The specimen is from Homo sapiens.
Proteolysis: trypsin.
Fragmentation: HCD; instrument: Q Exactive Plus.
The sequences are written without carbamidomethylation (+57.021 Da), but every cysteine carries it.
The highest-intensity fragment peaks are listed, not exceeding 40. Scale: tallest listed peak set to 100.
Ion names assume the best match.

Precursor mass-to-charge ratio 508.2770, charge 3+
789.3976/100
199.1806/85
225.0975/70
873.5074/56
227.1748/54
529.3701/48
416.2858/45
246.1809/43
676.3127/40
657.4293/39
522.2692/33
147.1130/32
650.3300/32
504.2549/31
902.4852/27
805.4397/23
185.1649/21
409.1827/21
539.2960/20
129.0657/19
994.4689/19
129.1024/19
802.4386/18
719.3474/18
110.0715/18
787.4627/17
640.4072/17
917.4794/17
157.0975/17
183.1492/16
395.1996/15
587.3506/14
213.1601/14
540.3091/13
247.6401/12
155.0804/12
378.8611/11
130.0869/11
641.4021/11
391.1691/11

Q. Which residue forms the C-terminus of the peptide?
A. Lysine, written K.

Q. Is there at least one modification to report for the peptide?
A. No modifications to list.

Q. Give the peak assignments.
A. immonium H 110.07 | y1-H2O 129.10 | y1-NH3 130.09 | y1 147.11 | int(IV-CO) 185.16 | int(IV) 213.16 | b2 225.10 | y2 246.18 | b4-H2O 391.17 | b4 409.18 | y4 416.29 | b5-H2O 504.25 | b5 522.27 | y5 529.37 | y6-NH3 640.41 | b6 650.33 | y6 657.43 | b7-H2O 719.35 | y8 873.51 | b9 994.47

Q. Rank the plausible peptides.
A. SHPSLQSEQIGIVK [secure, 99%]